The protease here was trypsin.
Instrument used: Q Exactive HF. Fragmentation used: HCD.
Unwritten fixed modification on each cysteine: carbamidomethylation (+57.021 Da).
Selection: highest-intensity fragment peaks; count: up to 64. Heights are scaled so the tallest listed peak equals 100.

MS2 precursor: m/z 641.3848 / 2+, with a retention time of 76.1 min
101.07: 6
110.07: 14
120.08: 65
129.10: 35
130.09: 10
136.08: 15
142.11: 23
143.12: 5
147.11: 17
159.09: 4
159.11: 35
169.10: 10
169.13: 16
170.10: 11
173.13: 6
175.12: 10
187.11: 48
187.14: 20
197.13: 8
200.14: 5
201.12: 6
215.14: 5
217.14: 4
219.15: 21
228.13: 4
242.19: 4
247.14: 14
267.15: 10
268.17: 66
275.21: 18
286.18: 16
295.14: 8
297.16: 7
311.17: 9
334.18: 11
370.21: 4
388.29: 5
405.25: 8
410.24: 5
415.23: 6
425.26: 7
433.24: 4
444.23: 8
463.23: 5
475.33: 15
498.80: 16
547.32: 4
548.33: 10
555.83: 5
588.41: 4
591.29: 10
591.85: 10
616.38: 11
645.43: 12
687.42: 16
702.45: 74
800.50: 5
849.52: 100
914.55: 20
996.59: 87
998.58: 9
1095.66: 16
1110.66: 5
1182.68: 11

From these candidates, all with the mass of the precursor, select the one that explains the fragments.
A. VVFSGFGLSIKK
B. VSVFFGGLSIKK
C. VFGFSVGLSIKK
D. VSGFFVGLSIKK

B

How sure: 99%
Fragment annotation: Imm-F 120.08, y1-H2O 129.10, y1-NH3 130.09, y1 147.11, a2 159.11, b2-H2O 169.10, int. LS-CO 173.13, b2 187.11, int. LS 201.12, int. VF-CO 219.15, int. GGL 228.13, int. IK 242.19, int. VF 247.14, int. FF-CO 267.15, b3-H2O 268.17, y2 275.21, b3 286.18, int. FF 295.14, int. SVF 334.18, y3 388.29, a4 405.25, b4-H2O 415.23, y8²⁺ 425.26, b4 433.24, y4 475.33, y9²⁺ 498.80, y10²⁺ 548.33, y5 588.41, y11²⁺ 591.85, y6 645.43, y7 702.45, y8 849.52, y9 996.59, y10 1095.66, y11 1182.68